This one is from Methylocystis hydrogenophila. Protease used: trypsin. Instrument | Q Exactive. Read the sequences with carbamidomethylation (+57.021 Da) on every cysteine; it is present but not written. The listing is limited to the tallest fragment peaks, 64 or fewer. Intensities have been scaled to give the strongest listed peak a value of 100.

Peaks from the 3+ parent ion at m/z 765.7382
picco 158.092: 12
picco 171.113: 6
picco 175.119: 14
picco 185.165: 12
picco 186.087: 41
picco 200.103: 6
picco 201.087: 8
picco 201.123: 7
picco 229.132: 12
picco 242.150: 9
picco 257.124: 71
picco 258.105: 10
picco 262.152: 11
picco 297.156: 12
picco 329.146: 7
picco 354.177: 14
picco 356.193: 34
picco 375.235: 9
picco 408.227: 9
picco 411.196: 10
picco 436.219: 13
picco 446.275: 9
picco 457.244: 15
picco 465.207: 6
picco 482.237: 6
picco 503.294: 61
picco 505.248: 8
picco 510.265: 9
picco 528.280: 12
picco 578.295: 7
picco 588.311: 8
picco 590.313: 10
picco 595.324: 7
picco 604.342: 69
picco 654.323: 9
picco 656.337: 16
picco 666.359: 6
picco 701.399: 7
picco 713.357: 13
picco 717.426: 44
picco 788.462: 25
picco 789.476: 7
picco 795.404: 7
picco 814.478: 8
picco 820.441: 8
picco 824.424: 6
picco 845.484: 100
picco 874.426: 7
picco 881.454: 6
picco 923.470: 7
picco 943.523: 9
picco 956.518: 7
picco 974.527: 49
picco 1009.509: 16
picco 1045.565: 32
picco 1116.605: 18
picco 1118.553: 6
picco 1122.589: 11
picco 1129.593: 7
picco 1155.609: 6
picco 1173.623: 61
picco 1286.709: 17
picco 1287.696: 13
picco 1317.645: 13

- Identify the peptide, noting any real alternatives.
  1. NAAVTAQGPAQIGAAEGALTGALSR | 99%

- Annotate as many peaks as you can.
  158.092: a2; 171.113: internal-AV; 175.119: y1; 186.087: b2; 200.103: internal-AQ; 201.087: internal-AE; 201.123: internal-VT; 229.132: a3; 242.150: internal-QI; 257.124: b3; 262.152: y2; 297.156: internal-PAQ; 329.146: internal-GAAE; 354.177: internal-AQGP; 356.193: b4; 375.235: y3; 446.275: y4; 457.244: b5; 503.294: y5; 510.265: b6-H2O; 528.280: b6; 604.342: y6; 656.337: b7; 713.357: b8; 717.426: y7; 788.462: y8; 820.441: y18++; 845.484: y9; 881.454: b10; 956.518: y10-H2O; 974.527: y10; 1009.509: b11; 1045.565: y11; 1116.605: y12; 1122.589: b12; 1155.609: y13-H2O; 1173.623: y13; 1286.709: y14

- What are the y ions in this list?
  y1, y2, y3, y4, y5, y6, y7, y8, y9, y10, y11, y12, y13, y14 and y18.

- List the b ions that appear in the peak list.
  b2, b3, b4, b5, b6, b7, b8, b10, b11 and b12.

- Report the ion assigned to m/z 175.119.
  The peak at m/z 175.119 comes from y1, that is, the last residue (R), charge 1+.